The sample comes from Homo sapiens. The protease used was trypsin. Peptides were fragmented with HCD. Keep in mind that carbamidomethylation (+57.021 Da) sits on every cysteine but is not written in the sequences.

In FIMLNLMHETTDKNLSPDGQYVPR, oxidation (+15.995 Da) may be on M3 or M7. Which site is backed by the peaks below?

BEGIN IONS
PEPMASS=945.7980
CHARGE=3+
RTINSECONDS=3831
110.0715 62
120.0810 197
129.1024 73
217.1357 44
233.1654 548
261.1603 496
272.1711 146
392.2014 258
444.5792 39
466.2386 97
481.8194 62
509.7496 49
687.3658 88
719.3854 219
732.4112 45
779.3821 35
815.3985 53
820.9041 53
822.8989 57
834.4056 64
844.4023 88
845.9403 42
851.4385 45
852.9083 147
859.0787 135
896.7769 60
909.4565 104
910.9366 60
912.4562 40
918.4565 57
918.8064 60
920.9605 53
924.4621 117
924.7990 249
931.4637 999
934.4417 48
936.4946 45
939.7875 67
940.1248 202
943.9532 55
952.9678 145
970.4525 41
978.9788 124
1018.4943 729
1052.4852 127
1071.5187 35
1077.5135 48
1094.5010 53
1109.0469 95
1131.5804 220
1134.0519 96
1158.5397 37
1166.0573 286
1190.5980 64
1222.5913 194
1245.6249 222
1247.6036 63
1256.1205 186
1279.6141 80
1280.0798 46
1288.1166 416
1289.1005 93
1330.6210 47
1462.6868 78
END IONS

The residue carrying it is M7: FIMLNLM[Oxidation]HETTDKNLSPDGQYVPR. Ion evidence (b3 at 392.2014, y20++ at 1166.0573 and y21++ at 1222.5913) fits M7, not M3.

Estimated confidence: 99%
Marked peaks:
931.4637  y8
1018.4943  y9
233.1654  a2
261.1603  b2
1288.1166  y22++
1166.0573  y20++
392.2014  b3
924.7990  prec-CH4SO+++ iso1
1245.6249  y11
1131.5804  y10
719.3854  y6
940.1248  prec-NH3+++
120.0810  Imm-F
1222.5913  y21++
1256.1205  y22-CH4SO++
852.9083  b14++
272.1711  y2
952.9678  b16++
859.0787  y22+++
1052.4852  y18++
978.9788  y17++
924.4621  prec-CH4SO+++
909.4565  b15++
466.2386  y8++
1134.0519  y20-CH4SO++
1109.0469  y19++
844.4023  b14-NH3++
687.3658  y12++
1279.6141  y22-NH3++
1462.6868  b12
939.7875  prec-H2O+++
834.4056  y7
1190.5980  y21-CH4SO++
110.0715  Imm-H
896.7769  y23+++
943.9532  b16-H2O++
815.3985  y21+++
509.7496  y9++
1330.6210  b11-NH3
732.4112  b6
970.4525  y17-NH3++